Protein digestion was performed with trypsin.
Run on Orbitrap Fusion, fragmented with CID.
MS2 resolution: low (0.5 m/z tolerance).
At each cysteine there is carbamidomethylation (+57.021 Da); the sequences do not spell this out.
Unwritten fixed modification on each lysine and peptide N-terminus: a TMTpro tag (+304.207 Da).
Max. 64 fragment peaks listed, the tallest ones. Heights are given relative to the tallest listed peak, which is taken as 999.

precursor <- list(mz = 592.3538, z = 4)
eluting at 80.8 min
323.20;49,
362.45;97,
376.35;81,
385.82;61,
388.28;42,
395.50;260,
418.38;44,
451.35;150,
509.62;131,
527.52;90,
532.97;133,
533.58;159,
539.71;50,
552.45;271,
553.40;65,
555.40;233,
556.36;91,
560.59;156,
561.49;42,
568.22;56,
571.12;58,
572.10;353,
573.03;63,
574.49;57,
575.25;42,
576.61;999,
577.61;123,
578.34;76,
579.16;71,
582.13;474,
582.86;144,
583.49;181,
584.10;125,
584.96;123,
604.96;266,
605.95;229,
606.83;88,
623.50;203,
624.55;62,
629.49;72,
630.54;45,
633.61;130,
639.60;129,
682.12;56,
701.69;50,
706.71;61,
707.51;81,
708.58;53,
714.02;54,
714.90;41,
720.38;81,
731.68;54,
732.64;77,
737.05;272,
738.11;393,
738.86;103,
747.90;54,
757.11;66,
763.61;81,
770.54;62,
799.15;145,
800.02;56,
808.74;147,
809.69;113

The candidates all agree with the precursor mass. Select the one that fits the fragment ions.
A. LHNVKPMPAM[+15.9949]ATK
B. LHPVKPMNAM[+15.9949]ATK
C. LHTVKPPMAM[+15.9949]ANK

B, which is LHPVKPMNAM[+15.9949]ATK. Matched b and y ions per candidate: 19 for A, 21 for B and 8 for C.

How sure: confident, 98%
Matched peaks:
mz,ion
376.35,b(4)++
418.38,b(1)
451.35,y(1)
552.45,y(2)
553.40,y(2) 13C
555.40,b(2)
556.36,b(2) 13C
582.13,b(10)+++
623.50,y(3)
763.61,b(8)++
770.54,y(4)
799.15,b(9)++
808.74,y(9)++